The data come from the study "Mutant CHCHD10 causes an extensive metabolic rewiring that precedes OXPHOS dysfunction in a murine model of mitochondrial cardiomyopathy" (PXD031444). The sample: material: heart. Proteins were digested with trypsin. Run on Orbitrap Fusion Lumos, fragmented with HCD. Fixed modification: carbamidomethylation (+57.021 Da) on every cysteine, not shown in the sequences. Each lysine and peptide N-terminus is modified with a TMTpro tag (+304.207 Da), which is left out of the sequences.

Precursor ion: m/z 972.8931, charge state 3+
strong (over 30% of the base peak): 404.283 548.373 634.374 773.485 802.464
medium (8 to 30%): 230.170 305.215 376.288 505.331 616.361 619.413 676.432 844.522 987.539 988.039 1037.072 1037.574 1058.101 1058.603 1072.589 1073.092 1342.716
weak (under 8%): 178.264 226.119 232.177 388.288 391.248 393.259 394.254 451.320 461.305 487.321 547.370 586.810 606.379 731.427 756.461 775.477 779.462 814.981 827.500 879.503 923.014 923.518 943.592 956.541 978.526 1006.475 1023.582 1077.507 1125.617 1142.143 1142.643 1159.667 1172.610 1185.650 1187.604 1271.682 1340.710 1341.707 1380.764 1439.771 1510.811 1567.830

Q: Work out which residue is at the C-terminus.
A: The residue is lysine (K).

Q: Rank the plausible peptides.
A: VTEPAPPEKAESEVAPGAPK (high, 99%)

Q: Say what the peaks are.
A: 226.119 is APG internal; 305.215 is cleaved tag; 376.288 is a1; 404.283 is b1; 451.320 is y1; 487.321 is b2-H2O; 505.331 is b2; 548.373 is y2; 606.379 is a3; 616.361 is b3-H2O; 619.413 is y3; 634.374 is b3; 676.432 is y4; 731.427 is b4; 756.461 is y5-NH3; 773.485 is y5; 779.462 is b9²⁺; 802.464 is b5; 814.981 is b10²⁺; 827.500 is y6-NH3; 844.522 is y6; 879.503 is b11²⁺; 923.014 is b12²⁺; 923.518 is b12²⁺ 13C; 943.592 is y7; 956.541 is PPEKAE internal; 978.526 is b13-H2O²⁺; 987.539 is b13²⁺; 988.039 is b13²⁺ 13C; 1037.072 is b14²⁺; 1037.574 is b14²⁺ 13C; 1058.101 is y15²⁺; 1058.603 is y15²⁺ 13C; 1072.589 is b15²⁺; 1073.092 is b15²⁺ 13C; 1125.617 is b8; 1142.143 is y17²⁺; 1142.643 is y9-NH3; 1159.667 is y9; 1271.682 is y10-NH3; 1342.716 is y11-NH3

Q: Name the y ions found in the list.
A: y1, y2, y3, y4, y5, y6, y7, y9, y15 and y17.

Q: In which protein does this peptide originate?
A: Myosin-binding protein C, cardiac-type (Mybpc3, Q3UIK0), residues 102 to 121.

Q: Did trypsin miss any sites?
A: 1 missed, following K9.

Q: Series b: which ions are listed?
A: b1, b2, b3, b4, b5, b8, b9, b10, b11, b12, b13, b14 and b15.